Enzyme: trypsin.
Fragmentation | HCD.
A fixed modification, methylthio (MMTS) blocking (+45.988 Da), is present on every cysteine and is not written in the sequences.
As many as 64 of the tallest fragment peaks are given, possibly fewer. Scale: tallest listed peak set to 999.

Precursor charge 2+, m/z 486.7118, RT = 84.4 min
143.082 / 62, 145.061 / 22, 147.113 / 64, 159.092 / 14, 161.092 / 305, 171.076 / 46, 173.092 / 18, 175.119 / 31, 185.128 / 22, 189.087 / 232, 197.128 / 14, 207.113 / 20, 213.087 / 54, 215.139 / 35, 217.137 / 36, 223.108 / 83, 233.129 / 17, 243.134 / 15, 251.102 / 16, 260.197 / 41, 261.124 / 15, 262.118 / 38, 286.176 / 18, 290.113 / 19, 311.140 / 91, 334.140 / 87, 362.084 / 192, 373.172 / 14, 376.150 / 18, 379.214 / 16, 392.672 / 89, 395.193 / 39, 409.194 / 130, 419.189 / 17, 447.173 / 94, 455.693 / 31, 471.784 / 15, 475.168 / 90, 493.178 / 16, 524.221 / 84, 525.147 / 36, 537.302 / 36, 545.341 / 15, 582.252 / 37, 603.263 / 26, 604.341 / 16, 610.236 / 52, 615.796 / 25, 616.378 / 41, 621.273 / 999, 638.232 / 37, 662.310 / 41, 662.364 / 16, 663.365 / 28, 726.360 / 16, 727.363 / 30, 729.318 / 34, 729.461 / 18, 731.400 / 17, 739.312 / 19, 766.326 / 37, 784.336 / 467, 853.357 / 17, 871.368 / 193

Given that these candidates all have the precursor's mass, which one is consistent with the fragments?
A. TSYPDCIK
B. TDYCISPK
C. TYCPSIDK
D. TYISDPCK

Select A (TSYPDCIK). Count of matched b and y ions: 10 for A, 2 for B, 2 for C and 2 for D.

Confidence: 0.99
Annotated peaks: y1 = 147.113; a2 = 161.092; b2-H2O = 171.076; b2 = 189.087; int PD = 213.087; int SY-CO = 223.108; int YP-CO = 233.129; int SY = 251.102; y2 = 260.197; int YP = 261.124; y5(2+) = 311.140; b3-H2O = 334.140; int PDC = 362.084; int YPD = 376.150; y6(2+) = 392.672; y3 = 409.194; int PDCI = 475.168; y4 = 524.221; int YPDC = 525.147; y5-H2O = 603.263; y5 = 621.273; y6-H2O = 766.326; y6 = 784.336; y7-H2O = 853.357; y7 = 871.368